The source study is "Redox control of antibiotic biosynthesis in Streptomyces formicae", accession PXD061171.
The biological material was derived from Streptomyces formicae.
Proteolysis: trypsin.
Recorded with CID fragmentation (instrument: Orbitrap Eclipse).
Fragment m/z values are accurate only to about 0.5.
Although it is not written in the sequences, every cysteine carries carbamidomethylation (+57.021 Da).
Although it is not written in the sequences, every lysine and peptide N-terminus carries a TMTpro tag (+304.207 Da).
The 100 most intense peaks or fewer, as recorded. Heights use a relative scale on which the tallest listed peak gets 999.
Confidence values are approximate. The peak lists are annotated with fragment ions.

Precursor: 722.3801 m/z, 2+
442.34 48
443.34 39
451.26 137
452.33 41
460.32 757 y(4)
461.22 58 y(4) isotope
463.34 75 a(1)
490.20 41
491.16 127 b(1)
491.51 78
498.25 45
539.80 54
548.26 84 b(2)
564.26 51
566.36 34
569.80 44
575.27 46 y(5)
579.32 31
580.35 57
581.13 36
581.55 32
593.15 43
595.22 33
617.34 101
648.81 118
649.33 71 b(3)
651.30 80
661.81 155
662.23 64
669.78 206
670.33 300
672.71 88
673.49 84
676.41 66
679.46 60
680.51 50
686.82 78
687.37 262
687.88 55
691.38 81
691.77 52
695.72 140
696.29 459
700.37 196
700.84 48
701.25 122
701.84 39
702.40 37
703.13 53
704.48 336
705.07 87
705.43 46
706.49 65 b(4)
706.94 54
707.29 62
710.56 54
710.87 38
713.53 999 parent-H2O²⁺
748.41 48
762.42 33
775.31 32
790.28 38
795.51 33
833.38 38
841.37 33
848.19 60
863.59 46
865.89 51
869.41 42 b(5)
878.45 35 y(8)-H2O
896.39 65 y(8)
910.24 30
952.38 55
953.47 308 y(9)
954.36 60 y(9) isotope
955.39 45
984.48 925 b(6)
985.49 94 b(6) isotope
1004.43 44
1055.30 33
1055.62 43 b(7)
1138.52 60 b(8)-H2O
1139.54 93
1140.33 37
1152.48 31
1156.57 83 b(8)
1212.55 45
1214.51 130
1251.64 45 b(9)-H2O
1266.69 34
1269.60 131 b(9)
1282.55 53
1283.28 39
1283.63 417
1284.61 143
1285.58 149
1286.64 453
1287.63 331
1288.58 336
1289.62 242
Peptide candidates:
- WGTGYDATIR (almost certain)
Modified residues: only the fixed ones; Formula: C59[13C]7H99N15[15N]2O19; Calculated monoisotopic mass: 1442.7479 Da; Intensity explained: 35%; Bond coverage: 9 of 9; Protein match: DNA topoisomerase (ATP-hydrolyzing) (KY5_5956, A0A291QHL7); Neutral mass: 1442.746 Da; Order not fixed by the main ion series: none